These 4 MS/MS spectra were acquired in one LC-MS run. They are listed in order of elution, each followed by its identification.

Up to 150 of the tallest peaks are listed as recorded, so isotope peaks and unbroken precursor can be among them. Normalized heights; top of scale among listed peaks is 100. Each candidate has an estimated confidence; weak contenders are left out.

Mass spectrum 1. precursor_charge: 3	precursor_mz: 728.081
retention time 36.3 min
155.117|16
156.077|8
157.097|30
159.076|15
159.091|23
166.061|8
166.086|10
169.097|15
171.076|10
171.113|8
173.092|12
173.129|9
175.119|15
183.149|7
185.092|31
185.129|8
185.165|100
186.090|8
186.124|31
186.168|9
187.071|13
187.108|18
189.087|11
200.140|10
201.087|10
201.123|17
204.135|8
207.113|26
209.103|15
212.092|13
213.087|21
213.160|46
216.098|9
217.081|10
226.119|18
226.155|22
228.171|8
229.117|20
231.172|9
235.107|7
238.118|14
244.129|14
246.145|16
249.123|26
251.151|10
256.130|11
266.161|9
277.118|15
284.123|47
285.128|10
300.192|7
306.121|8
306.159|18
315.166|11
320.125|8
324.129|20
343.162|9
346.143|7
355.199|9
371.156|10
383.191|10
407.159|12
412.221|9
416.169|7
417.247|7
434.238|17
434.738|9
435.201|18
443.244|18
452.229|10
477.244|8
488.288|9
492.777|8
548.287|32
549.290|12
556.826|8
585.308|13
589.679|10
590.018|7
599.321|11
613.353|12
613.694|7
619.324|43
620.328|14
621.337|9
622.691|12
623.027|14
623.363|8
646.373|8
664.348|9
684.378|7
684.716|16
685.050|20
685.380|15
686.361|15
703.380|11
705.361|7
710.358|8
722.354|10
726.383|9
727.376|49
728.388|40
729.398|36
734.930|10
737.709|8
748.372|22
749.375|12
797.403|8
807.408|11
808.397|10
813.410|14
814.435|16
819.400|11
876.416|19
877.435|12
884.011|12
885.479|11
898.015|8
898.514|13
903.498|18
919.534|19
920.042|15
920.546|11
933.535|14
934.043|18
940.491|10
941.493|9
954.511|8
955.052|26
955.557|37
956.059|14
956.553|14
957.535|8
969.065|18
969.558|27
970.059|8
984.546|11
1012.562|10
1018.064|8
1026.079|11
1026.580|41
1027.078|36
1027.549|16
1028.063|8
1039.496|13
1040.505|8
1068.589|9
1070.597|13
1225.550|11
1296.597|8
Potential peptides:
  LREGETKAVKTVRTPGAAANL [0.99]
Elemental formula: C93H164N30O30
Cleavages seen: 12 of 20
Matched peaks:
- y2, 246.145
- y10, 969.558
- y11, 1070.597
- b5, 585.308
- b6, 686.361
- b7, 814.435
- b8, 885.479
- b8(2+), 443.244
- b9, 984.546
- b9(2+), 492.777
- b10(2+), 556.826
- b13(2+), 734.930
- b17(2+), 898.015
- b18(2+), 933.535
- b19(2+), 969.065
- b20(2+), 1026.079
- y2-NH3, 229.117
- y20-NH3(2+), 1026.580
- b7-NH3, 797.403
- b8-H2O(2+), 434.238
- a9, 956.553
- b8-H2O(2+) M+1, 434.738
- b17(2+) M+1, 898.514
- b18(2+) M+1, 934.043
- y20-NH3(2+) M+1, 1027.078

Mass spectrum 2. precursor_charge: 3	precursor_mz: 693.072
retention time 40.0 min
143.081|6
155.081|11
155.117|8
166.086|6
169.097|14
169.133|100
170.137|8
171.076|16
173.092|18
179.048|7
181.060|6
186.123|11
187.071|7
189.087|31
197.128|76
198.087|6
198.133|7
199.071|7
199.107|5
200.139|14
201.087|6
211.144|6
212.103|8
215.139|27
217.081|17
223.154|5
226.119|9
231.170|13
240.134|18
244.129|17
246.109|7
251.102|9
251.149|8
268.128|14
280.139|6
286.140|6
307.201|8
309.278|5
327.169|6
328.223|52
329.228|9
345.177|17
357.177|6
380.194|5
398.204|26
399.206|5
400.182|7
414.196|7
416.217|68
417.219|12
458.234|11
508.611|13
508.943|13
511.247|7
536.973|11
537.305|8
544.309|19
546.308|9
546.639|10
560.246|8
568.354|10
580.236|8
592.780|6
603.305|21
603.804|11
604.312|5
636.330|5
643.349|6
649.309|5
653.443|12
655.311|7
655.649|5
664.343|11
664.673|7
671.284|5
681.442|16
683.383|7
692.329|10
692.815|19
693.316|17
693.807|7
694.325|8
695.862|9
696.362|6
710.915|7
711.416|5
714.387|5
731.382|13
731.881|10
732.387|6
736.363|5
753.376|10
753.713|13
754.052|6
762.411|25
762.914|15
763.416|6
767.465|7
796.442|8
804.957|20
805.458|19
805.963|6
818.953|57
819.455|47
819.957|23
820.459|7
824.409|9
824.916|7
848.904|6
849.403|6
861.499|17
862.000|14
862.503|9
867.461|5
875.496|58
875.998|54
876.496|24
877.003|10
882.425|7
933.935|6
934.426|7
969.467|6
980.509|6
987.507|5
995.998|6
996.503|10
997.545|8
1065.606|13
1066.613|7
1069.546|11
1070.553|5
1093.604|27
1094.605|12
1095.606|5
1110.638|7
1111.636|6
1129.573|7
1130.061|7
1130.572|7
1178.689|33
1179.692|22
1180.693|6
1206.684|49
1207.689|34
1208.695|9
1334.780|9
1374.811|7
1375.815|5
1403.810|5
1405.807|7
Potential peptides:
  SEKAKPALEDLRQGLLPVL [0.99]
Elemental formula: C93H161N25O28
Cleavages seen: 9 of 18
Matched peaks:
- y2, 231.170
- y3, 328.223
- b2, 217.081
- b3, 345.177
- b3(2+), 173.092
- b4, 416.217
- b5, 544.309
- b10, 1069.546
- b14(2+), 762.411
- b15(2+), 818.953
- b16(2+), 875.496
- b2-H2O, 199.071
- b3-H2O, 327.169
- b4-H2O, 398.204
- a2, 189.087
- y3 M+1, 329.228
- b4-H2O M+1, 399.206
- b4 M+1, 417.219
- b14(2+) M+1, 762.914
- b14(2+) M+2, 763.416
- b15(2+) M+1, 819.455
- b15(2+) M+2, 819.957
- b15(2+) M+3, 820.459
- b16(2+) M+1, 875.998
- b16(2+) M+2, 876.496
- b16(2+) M+3, 877.003
- b10 M+1, 1070.553

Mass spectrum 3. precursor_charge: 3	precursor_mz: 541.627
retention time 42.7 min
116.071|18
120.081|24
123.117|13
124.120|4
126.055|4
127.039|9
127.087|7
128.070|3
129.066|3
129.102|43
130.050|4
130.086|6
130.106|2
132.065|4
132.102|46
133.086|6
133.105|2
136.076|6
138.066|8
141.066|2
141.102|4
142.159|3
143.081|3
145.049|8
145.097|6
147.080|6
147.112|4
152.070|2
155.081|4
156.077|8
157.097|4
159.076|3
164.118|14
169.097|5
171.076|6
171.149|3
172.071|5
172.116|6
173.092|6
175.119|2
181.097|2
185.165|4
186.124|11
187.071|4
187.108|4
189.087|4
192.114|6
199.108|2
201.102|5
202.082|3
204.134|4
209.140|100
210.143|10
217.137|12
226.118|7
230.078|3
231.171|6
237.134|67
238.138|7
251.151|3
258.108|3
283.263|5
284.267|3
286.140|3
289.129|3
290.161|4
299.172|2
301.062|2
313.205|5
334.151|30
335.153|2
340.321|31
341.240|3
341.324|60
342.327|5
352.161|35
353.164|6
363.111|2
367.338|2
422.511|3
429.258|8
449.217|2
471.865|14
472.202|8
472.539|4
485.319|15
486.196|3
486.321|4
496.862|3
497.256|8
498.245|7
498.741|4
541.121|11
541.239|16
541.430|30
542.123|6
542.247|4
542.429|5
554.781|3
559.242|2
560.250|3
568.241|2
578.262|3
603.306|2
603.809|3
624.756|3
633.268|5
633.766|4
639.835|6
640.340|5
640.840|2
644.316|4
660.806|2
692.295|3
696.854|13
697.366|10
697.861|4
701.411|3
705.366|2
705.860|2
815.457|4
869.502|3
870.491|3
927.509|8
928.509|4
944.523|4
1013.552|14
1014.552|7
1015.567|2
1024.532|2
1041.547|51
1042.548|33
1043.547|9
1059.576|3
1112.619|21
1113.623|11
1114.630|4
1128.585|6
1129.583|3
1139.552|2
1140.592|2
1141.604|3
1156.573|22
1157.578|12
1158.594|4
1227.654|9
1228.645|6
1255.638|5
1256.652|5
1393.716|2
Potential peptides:
  HVDPENFRLLGNVL [0.99]
Elemental formula: C73H115N21O21
Cleavages seen: 9 of 13
Matched peaks:
- y1, 132.102
- y2, 231.171
- b2, 237.134
- b3, 352.161
- b4, 449.217
- b5, 578.262
- b6, 692.295
- b9(2+), 554.781
- b11(2+), 639.835
- b12(2+), 696.854
- b3-H2O, 334.151
- b5-H2O, 560.250
- a2, 209.140
- int. PENFR, 644.316
- Imm-F, 120.081
- y1 M+1, 133.105
- a2 M+1, 210.143
- b2 M+1, 238.138
- b3-H2O M+1, 335.153
- b3 M+1, 353.164
- b11(2+) M+1, 640.340
- b11(2+) M+2, 640.840

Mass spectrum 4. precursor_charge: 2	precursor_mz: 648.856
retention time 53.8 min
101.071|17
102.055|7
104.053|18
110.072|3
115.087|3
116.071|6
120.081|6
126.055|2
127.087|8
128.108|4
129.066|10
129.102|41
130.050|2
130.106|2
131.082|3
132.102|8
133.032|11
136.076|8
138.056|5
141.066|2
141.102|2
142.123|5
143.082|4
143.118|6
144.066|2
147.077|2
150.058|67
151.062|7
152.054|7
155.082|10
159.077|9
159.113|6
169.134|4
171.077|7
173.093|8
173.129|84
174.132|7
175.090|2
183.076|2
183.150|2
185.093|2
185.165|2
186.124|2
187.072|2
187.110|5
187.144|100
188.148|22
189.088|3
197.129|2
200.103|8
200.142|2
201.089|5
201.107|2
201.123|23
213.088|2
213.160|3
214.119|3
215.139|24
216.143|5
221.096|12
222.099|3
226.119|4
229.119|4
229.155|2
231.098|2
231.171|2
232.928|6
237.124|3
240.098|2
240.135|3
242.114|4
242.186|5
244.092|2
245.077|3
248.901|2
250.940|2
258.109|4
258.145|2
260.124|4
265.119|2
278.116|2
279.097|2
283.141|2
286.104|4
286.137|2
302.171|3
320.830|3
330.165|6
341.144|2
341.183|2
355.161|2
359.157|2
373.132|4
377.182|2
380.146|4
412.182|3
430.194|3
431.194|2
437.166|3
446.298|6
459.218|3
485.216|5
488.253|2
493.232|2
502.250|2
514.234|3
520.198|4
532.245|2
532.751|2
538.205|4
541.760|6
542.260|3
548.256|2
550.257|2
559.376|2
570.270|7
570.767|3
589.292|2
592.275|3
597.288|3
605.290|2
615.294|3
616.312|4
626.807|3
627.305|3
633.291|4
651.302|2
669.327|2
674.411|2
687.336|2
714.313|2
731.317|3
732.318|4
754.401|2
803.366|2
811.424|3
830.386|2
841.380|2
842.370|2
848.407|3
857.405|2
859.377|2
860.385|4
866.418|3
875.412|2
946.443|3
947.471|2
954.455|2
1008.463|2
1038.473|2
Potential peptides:
  SITGTYDLKSVL [0.90]
Elemental formula: C58H97N13O20
Cleavages seen: 7 of 11
Matched peaks:
- y1, 132.102
- y2, 231.171
- y4, 446.298
- y5, 559.376
- y6, 674.411
- b2, 201.123
- b3, 302.171
- y2-H2O, 213.160
- b4-H2O, 341.183
- b6-H2O, 605.290
- a2, 173.129
- Imm-Y, 136.076
- a2 M+1, 174.132

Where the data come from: The material is from Homo sapiens. Recorded for this sample: material: urine; method: CE-MS/MS, Orbitrap Velos, positive mode, HCD. Keep in mind that nobody digested this sample with a protease before measuring it.